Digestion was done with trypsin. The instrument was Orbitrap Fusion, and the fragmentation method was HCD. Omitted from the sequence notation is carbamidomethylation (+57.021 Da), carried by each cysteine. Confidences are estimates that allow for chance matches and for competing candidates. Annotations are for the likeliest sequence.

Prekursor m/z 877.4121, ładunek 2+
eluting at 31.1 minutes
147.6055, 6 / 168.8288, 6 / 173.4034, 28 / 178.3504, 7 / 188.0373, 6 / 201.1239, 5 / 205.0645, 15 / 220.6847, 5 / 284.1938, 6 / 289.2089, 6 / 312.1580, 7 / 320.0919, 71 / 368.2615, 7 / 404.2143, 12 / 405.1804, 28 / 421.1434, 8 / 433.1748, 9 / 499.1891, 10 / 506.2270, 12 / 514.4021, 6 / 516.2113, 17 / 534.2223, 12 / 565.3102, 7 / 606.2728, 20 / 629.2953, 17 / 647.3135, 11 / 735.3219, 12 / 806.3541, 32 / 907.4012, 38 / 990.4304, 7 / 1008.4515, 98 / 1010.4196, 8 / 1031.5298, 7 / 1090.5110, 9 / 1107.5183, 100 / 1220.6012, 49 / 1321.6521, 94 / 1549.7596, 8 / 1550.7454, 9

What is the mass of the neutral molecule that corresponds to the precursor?
Computed: 1752.810 Da. Method: (m/z − 1.00728) × 2.

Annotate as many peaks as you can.
201.1239: internal-VT
205.0645: b2
320.0919: b3
404.2143: y4
405.1804: a4
433.1748: b4
506.2270: a5
516.2113: b5-H2O
534.2223: b5
606.2728: y6
629.2953: b6-H2O
647.3135: b6
735.3219: y7
806.3541: y8
907.4012: y9
990.4304: y10-H2O
1008.4515: y10
1107.5183: y11
1220.6012: y12
1321.6521: y13
1549.7596: y15

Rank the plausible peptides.
* GM(ox)DITIVTTAESDAQ(deam)GK - high

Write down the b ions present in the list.
b2, b3, b4, b5 and b6.

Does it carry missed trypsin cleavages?
Missed sites: 0.

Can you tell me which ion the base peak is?
The ion y11 accounts for m/z 1107.5183: the last 11 residues (VTTAESDAQGK), charge 1+.

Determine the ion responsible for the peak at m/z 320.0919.
m/z 320.0919 is due to b3, that is, the first 3 residues (GMD), charge 1+.